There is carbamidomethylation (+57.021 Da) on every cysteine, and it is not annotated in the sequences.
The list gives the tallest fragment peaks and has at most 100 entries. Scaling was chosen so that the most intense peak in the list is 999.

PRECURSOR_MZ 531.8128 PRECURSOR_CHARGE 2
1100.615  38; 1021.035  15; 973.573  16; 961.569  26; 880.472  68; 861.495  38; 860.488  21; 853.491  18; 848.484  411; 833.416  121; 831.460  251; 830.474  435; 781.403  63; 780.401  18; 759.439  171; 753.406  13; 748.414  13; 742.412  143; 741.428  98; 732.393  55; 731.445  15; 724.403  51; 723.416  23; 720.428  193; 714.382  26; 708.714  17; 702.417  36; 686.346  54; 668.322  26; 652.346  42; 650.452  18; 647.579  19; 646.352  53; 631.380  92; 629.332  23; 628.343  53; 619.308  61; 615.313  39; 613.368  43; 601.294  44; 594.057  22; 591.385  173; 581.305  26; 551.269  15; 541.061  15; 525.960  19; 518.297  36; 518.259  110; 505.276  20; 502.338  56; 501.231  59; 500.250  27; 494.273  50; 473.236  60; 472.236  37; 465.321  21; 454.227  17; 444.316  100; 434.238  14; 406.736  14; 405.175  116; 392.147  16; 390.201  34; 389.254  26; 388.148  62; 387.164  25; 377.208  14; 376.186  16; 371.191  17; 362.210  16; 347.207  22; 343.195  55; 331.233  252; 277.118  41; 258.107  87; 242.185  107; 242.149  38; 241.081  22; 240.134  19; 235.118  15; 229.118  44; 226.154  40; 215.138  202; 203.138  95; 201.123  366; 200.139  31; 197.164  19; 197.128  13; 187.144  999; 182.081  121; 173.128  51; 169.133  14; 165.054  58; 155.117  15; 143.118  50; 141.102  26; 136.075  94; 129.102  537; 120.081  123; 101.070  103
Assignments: 101.070 immonium Q | 120.081 immonium F | 187.144 a2+ | 197.128 b2-H2O+ | 203.138 y2+ | 215.138 b2+ | 242.149 internal-LQ | 242.185 internal-LK | 258.107 internal-QE | 277.118 internal-EF | 331.233 y3+ | 343.195 b3+ | 371.191 internal-LQE | 387.164 internal-QEF-H2O | 389.254 internal-FLK | 390.201 internal-EFL | 405.175 internal-QEF | 444.316 y4+ | 454.227 b4-H2O+ | 472.236 b4+ | 502.338 internal-FLKL | 518.259 internal-LQEF | 518.297 internal-EFLK | 591.385 y5+ | 601.294 b5-H2O+ | 619.308 b5+ | 702.417 y6-H2O+ | 714.382 b6-H2O+ | 720.428 y6+ | 732.393 b6+ | 830.474 y7-H2O+ | 831.460 y7-NH3+ | 848.484 y7+ | 860.488 b7+ | 961.569 y8+ | 973.573 b8+
Interpretation: TLQEFLKLA
How sure: very high, 99%
Could also be: none in contention
Mods: none; Chemical formula: C50H83N11O14; Theoretical neutral mass: 1061.6121 Da; Precursor mass error: -1.0 ppm; Intensity explained: 57%; Bond coverage: 8 of 8; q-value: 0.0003; Source protein: SH3 domain-binding glutamic acid-rich-like protein 3 (SH3BGRL3, Q9H299); Residues: 85-93; Precursor neutral mass: 1061.611 Da

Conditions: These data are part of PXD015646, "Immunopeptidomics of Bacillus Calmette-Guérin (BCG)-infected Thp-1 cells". The study looks for mycobacterial peptides presented by HLA molecules on THP-1 macrophages infected with BCG, to find new tuberculosis vaccine antigens. HLA class I (W6/32) peptides were eluted from infected cells under several conditions (live or heat-killed BCG, with or without IFN-gamma plus anti-IL10, harvested at 1 or 7 days). Each sample was split into two HPLC fraction pools. Conditions of this sample: organism: Homo sapiens infected with Mycobacterium bovis BCG; strain: THP-1; material: macrophage-like cells (PMA-differentiated); treatment: infection with BCG-GFP; extract: HLA class I-bound peptides (W6/32 immunoprecipitation); fraction: pooled odd HPLC fractions. Protease: none. The experiment used Orbitrap Fusion Lumos as its mass spectrometer.